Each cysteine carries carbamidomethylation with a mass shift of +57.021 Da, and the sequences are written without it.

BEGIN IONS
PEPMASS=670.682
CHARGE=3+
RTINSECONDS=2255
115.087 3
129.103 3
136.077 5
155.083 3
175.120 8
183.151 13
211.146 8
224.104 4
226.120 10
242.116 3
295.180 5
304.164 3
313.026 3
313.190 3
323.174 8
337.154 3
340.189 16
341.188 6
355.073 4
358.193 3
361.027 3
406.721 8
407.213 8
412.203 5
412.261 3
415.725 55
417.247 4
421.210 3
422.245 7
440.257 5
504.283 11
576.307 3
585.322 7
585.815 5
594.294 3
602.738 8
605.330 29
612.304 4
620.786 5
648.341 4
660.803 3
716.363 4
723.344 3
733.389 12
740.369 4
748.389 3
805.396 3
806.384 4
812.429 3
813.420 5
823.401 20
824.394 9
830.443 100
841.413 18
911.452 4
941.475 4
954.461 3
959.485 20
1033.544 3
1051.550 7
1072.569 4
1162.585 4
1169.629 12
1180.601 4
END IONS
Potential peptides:
#1 GPSVVGDQTPIEPQTSIER	99%
Elemental formula: C85H140N24O32
Bonds covered: 16 of 18
Residues whose order the peaks leave open: G1-P2, G6-D7
Assigned peaks:
  175.120 y1
  304.164 y2
  417.247 y3
  504.283 y4
  605.330 y5
  733.389 y6
  830.443 y7
  415.725 y7^2
  959.485 y8
  1072.569 y9
  1169.629 y10
  585.322 y10^2
  155.083 b2
  242.116 b3
  341.188 b4
  440.257 b5
  612.304 b7
  740.369 b8
  841.413 b9
  1051.550 b11
  1180.601 b12
  716.363 y6-NH3
  358.193 y6-H2O^2
  812.429 y7-H2O
  813.420 y7-NH3
  406.721 y7-H2O^2
  407.213 y7-NH3^2
  941.475 y8-H2O
  576.307 y10-H2O^2
  748.389 y13-H2O^2
  224.104 b3-H2O
  323.174 b4-H2O
  422.245 b5-H2O
  594.294 b7-H2O
  723.344 b8-NH3
  823.401 b9-H2O
  824.394 b9-NH3
  1033.544 b11-H2O
  1162.585 b12-H2O
  313.190 a4
  412.261 a5
  183.151 internal PI-CO
  211.146 internal PI
  226.120 internal PQ
  340.189 internal PIE

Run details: Taxonomy: Homo sapiens. Peptides were fragmented with HCD.